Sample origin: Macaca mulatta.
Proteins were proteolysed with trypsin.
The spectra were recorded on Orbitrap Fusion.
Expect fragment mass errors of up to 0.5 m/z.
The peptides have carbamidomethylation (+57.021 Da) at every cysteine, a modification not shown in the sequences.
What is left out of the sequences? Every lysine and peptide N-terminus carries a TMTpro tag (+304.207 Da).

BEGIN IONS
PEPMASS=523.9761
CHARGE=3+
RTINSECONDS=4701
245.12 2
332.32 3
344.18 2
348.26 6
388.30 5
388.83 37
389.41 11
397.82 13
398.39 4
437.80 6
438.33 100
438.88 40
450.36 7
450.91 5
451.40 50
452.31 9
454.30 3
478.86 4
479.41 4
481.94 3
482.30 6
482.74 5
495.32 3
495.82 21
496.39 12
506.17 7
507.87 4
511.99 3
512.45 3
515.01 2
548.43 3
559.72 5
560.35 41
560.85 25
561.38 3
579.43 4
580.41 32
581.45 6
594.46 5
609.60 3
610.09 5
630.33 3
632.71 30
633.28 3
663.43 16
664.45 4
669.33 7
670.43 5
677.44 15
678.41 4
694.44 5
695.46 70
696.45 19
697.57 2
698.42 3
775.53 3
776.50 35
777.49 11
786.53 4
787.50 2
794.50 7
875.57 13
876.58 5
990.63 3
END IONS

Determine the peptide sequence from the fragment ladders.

The precursor's neutral mass is 1568.906 Da, given m/z 523.9761 and charge 3+.

y ladder from the C-terminus, baseline water + proton = 19.018:
y1 451.40: +432.38 = K(+304.21)
y2 580.41: +129.01 = E
y3 695.46: +115.05 = D
y4 794.50: +99.04 = V
From the final y ion to the whole peptide (MH+): 775.41 = a stretch of undetermined residues

b series, N-terminal residue first, counted from a proton (1.007):
b ion 663.43: +662.42 = a stretch of undetermined residues
b ion 776.50: +113.07 = L/I
b ion 875.57: +99.07 = V
b ion 990.63: +115.06 = D
Interval from the last b ion to the full peptide (MH+ less H2O): 561.27 = a gap, perhaps E + K(+304.21)

Partial sequence: [gap 662.42]LVDEK. Any L could be I.

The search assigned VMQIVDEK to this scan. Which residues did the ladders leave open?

[+304.2071]-VMQ accounts for the 662.42 gap (calc. 662.375).
The whole peptide comes to 1568.909 Da, against 1568.906 measured.

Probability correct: 99%
Annotation:
| m/z | ion |
|---|---|
| 388.83 | b(4)++ |
| 397.82 | y(4)++ |
| 438.33 | b(5)++ |
| 451.40 | y(1) |
| 452.31 | y(1) M+1 |
| 454.30 | y(5)++ |
| 495.82 | b(6)++ |
| 560.35 | b(7)++ |
| 580.41 | y(2) |
| 581.45 | y(2) M+1 |
| 663.43 | b(3) |
| 664.45 | b(3) M+1 |
| 677.44 | y(3)-H2O |
| 695.46 | y(3) |
| 696.45 | y(3) M+1 |
| 776.50 | b(4) |
| 777.49 | b(4) M+1 |
| 794.50 | y(4) |
| 875.57 | b(5) |
| 876.58 | b(5) M+1 |
| 990.63 | b(6) |